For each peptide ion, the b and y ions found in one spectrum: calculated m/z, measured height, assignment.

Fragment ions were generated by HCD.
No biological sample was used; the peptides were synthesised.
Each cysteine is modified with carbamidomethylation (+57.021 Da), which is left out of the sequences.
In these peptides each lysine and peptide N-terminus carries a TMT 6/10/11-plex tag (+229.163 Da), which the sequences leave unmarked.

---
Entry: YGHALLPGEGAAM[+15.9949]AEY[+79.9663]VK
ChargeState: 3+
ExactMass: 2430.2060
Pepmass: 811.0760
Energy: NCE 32
mz_values: [884.5192,771.4351,386.2212,329.6791,376.2757,918.4535,774.3544,718.3738,658.3510,475.3441,648.3509,683.8694,294.1606,612.8323,442.7632,847.4164,587.3139,757.3871,533.2481,584.3217,1065.4889,459.7304,1136.5260,1167.6360,1295.6946,519.8004,568.7667,1264.5846,1366.7317,1547.7014,393.2336,424.2119,450.2550,792.9057,830.8964,491.2896,632.7960,1038.5934,1224.6575,1207.5631]
intensity_values: [100,60,51,50,50,42,41,33,30,28,25,24,20,20,19,16,13,12,9,9,9,8,7,5,5,4,4,4,4,4,3,3,3,3,3,2,2,2,2,1]
ann: ["b6","b5","b5²⁺","b4²⁺","y1","y5","y12²⁺","y3","b4","y2","b11²⁺","b12²⁺","b3²⁺","b10²⁺","b6²⁺","y4","b3","b13²⁺","y6²⁺","b9²⁺","y6","y5²⁺","y7","b9","b11","b8²⁺","y7²⁺","y9","b12","y12","b1","y4²⁺","b2","b14²⁺","y13²⁺","b7²⁺","y9²⁺","b8","b10","y8"]

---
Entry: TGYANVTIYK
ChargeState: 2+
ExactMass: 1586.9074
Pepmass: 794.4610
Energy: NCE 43
mz_values: [736.3827,376.2757,539.3391,551.3027,388.2393,331.2179,622.3398,835.4511,936.4988,753.4708,652.4232,1049.5829,852.5392,966.5822,1037.6193,1212.6462,1257.7041]
intensity_values: [100,84,75,74,72,57,47,32,28,27,22,7,6,4,3,2,1]
ann: ["b5","y1","y2","b3","b2","b1","b4","b6","b7","y4","y3","b8","y5","y6","y7","b9","y9"]

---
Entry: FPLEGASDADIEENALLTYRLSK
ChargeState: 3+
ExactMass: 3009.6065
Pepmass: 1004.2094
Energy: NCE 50
mz_values: [377.2386,376.2757,716.4180,463.3078,587.3754,773.4395,576.3918,1232.5996,474.2914,1046.5356,844.4766,895.5563,732.4929,931.5087,996.6039,1109.6880,647.4082,1222.7721,1407.8522]
intensity_values: [100,31,31,29,28,26,20,20,17,13,11,5,4,4,4,4,3,3,2]
ann: ["b1","y1","b4","y2","b3","b5","y3","b10","b2","b8","b6","y5","y4","b7","y6","y7","y9²⁺","y8","y10"]

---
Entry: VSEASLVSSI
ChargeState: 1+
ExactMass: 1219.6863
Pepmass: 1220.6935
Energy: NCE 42
mz_values: [545.3132,703.3824,616.3503,329.2386,416.2707,816.4664,915.5349,219.1339,132.1019]
intensity_values: [100,92,82,68,47,12,4,2,1]
ann: ["b3","b5","b4","b1","b2","b6","b7","y2","y1"]

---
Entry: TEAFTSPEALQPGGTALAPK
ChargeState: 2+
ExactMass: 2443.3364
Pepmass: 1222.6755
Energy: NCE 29
mz_values: [473.3285,1040.6301,1404.7208,866.4457,544.3656,1276.6622,779.4137,678.3660,1163.5781,531.2976,1578.9053,1092.5410,460.2605,1168.6887,657.4497,1972.0225,376.2757,728.4868,1281.7728,1352.8099,331.2179,886.5559,1665.9373,1766.9850,1900.9854,829.5345,943.5774,1716.8641,1787.9014,789.9563,1558.7950,1615.8165,1914.0533]
intensity_values: [100,67,51,33,26,24,20,18,16,13,13,12,11,10,8,8,6,6,5,5,4,4,4,4,4,3,3,2,2,1,1,1,1]
ann: ["y2","y9","b11","b6","y3","b10","b5","b4","b9","b3","y14","b8","b2","y10","y4","b18","y1","y5","y11","y12","b1","y7","y15","y16","b17","y6","y8","b15","b16","y14²⁺","b13","b14","y17"]

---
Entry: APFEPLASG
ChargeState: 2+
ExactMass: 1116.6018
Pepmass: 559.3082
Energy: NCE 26
mz_values: [674.3711,884.5079,955.5450,163.0713,545.3285,444.2453,234.1084,301.2073,771.4238]
intensity_values: [100,32,17,10,9,7,6,4,2]
ann: ["b4","b6","b7","y2","b3","y5","y3","b1","b5"]

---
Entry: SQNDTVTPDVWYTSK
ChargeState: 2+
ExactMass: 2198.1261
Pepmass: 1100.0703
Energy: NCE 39
mz_values: [674.3307,564.3555,775.3784,463.3078,376.2757,874.4468,727.4188,975.4944,317.2022,913.4981,445.2608,1187.5742,1224.6462,559.3038,1012.5665,1286.6426,1325.6938]
intensity_values: [100,48,47,39,38,36,33,29,27,23,20,17,16,15,14,5,5]
ann: ["b4","y3","b5","y2","y1","b6","y4","b7","b1","y5","b2","b9","y8","b3","y6","b10","y9"]

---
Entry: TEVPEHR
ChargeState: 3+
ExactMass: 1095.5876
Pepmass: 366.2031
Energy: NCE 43
mz_values: [460.2605,331.2179,175.1190,312.1779,538.2732,441.2205,559.3289]
intensity_values: [100,73,64,53,25,17,5]
ann: ["b2","b1","y1","y2","y4","y3","b3"]

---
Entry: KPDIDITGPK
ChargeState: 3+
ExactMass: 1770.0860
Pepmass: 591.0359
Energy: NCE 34
mz_values: [514.3130,400.2575,530.3500,631.3976,570.8551,473.3285,621.3789,744.4817,294.2177,649.8896,237.1679,587.4281,972.5927,376.2757,456.7996]
intensity_values: [100,77,27,27,23,15,15,15,12,12,8,8,8,4,4]
ann: ["b5²⁺","b3²⁺","y3","y4","b6²⁺","y2","b7²⁺","y5","b1²⁺","b8²⁺","y2²⁺","b1","y7","y1","b4²⁺"]

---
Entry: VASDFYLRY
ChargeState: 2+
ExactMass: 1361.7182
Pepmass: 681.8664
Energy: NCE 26
mz_values: [602.3347,761.3981,591.3295,329.2386,1034.4941,912.4664,749.4031,400.2757,1025.5505,963.4570,182.0812,338.1823,451.2664,487.3078,614.3297,876.4250]
intensity_values: [100,72,69,27,22,21,17,9,9,7,3,3,3,3,3,2]
ann: ["b4","y5","b8²⁺","b1","y8","b6","b5","b2","b7","y7","y1","y2","y3","b3","y4","y6"]

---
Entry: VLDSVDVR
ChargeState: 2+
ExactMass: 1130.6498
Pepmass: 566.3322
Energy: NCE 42
mz_values: [274.1874,175.1190,858.4770,557.3496,329.2386,644.3817,575.3148,442.3227,743.4501,803.4258,389.2143,690.3417]
intensity_values: [100,24,20,19,14,11,9,6,3,3,1,1]
ann: ["y2","y1","b6","b3","b1","b4","y5","b2","b5","y7","y3","y6"]